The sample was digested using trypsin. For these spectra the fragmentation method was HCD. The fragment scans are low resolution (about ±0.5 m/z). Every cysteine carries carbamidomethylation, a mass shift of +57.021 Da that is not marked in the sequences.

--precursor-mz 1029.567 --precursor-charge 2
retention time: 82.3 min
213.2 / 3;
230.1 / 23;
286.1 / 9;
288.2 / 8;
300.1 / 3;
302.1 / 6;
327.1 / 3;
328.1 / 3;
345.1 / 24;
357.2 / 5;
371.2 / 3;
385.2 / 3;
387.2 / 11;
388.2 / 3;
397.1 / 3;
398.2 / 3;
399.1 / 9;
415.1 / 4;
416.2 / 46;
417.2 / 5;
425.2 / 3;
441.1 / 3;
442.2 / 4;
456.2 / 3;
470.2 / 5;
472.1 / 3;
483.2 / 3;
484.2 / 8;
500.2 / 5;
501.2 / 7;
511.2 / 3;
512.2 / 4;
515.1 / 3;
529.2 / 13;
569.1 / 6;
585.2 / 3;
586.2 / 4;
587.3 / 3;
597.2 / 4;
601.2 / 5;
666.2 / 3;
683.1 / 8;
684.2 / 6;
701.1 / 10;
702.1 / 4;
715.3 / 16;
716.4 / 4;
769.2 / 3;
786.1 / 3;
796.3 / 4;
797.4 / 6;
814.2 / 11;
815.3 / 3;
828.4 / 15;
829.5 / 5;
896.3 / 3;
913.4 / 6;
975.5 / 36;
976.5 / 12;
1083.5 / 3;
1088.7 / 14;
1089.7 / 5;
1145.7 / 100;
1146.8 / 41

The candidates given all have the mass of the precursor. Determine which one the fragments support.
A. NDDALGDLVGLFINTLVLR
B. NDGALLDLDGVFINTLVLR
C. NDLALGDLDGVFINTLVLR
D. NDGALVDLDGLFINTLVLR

NDDALGDLVGLFINTLVLR, candidate A. Per candidate, the matched b and y ions number 18 for A, 9 for B, 9 for C and 12 for D.

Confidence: 99%
Interpreted peaks:
ion	m/z
b2	230.1
y2	288.2
b3-H2O	327.1
b3	345.1
y3	387.2
b4-H2O	398.2
b4-NH3	399.1
b4	416.2
b4 13C	417.2
y4-NH3	483.2
y4	500.2
a5	501.2
b5-H2O	511.2
b5-NH3	512.2
b5	529.2
b6-NH3	569.1
b6	586.2
y5	601.2
b7-H2O	683.1
b7	701.1
b7 13C	702.1
y6	715.3
y6 13C	716.4
b8-H2O	796.3
b8-NH3	797.4
b8	814.2
b8 13C	815.3
y7	828.4
y7 13C	829.5
b9-NH3	896.3
b9	913.4
y8	975.5
y8 13C	976.5
b11	1083.5
y9	1088.7
y9 13C	1089.7
y10	1145.7
y10 13C	1146.8